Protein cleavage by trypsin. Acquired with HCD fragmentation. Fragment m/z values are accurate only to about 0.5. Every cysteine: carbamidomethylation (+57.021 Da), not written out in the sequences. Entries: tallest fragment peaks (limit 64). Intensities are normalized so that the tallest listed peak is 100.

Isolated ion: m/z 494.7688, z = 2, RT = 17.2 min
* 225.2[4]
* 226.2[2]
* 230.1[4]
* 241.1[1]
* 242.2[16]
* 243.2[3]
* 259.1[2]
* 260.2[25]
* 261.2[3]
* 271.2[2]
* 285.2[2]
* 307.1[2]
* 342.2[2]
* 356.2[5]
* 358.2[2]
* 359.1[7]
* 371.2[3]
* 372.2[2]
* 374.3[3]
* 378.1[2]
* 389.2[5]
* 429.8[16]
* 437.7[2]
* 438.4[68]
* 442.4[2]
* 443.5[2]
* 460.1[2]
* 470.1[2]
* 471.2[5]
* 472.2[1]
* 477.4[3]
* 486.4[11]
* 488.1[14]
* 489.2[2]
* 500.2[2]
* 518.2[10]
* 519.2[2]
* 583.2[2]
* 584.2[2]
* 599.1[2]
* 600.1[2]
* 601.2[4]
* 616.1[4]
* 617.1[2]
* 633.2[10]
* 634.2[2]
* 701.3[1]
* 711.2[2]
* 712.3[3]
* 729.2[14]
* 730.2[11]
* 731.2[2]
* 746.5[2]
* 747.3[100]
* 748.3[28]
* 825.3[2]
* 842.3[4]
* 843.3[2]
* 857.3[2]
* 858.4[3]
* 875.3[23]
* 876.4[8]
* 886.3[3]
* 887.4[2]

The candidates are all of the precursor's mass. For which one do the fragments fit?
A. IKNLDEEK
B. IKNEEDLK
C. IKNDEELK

C. Matched b and y ions: 10 for A, 11 for B and 14 for C.

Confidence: secure, 99%
Peaks accounted for:
225.2  b(2)-NH3
242.2  b(2)
260.2  y(2)
356.2  b(3)
371.2  y(3)-H2O
389.2  y(3)
438.4  y(7)++
471.2  b(4)
472.2  b(4) M+1
500.2  y(4)-H2O
518.2  y(4)
519.2  y(4) M+1
633.2  y(5)
634.2  y(5) M+1
712.3  b(6)-NH3
729.2  b(6)
747.3  y(6)
748.3  y(6) M+1
842.3  b(7)
843.3  b(7) M+1
858.4  y(7)-NH3
875.3  y(7)
876.4  y(7) M+1